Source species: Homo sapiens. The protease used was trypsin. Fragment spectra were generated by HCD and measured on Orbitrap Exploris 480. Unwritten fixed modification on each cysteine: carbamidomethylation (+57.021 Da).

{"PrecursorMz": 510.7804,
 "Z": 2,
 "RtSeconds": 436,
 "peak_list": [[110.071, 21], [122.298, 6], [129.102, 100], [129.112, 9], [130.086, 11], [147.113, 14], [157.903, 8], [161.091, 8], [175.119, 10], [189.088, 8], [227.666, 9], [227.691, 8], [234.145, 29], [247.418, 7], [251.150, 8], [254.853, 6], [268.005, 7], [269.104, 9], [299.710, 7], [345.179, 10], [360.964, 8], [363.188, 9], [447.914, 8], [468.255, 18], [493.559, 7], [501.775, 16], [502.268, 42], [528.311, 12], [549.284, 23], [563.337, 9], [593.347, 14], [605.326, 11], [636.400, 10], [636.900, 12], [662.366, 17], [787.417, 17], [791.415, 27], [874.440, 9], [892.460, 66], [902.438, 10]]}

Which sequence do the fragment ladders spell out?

A neutral mass of 1019.546 Da follows from the precursor at m/z 510.7804 with charge 2+.

y series, read from the C-terminus, beginning at water plus a proton (19.018):
y1 147.113: +128.095 = K
y2 234.145: +87.032 = S
y3 363.188: +129.043 = E
y ion 549.284: +186.096 = a gap that may be W, or S + V (this step gives no order)
y ion 662.366: +113.082 = L/I
y ion 791.415: +129.049 = E
y ion 892.460: +101.045 = T
From the final y ion to the full peptide (MH+): 128.09 = K

In the b series, reading runs from the N-terminus and begins at a proton (1.007):
b ion 787.417: +786.410 = an open gap
b ion 874.440: +87.023 = S
Between the last b ion and the whole peptide (MH+ - H2O): 128.10 = K

These steps get as far as KTEL[gap 186.096]ESK, leaving the gaps open. Any L could be I.

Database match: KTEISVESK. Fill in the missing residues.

186.096: SV, 186.100 by calculation
Total: 1019.550 Da calculated, 1019.546 Da from the precursor.

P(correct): 99%
Annotated peaks: 147.113 [y1]; 234.145 [y2]; 363.188 [y3]; 549.284 [y5]; 662.366 [y6]; 791.415 [y7]; 892.460 [y8]; 787.417 [b7]; 874.440 [b8]; 129.102 [y1-H2O]; 130.086 [y1-NH3]; 345.179 [y3-H2O]; 501.775 [prec-H2O²⁺]; 502.268 [prec-NH3²⁺]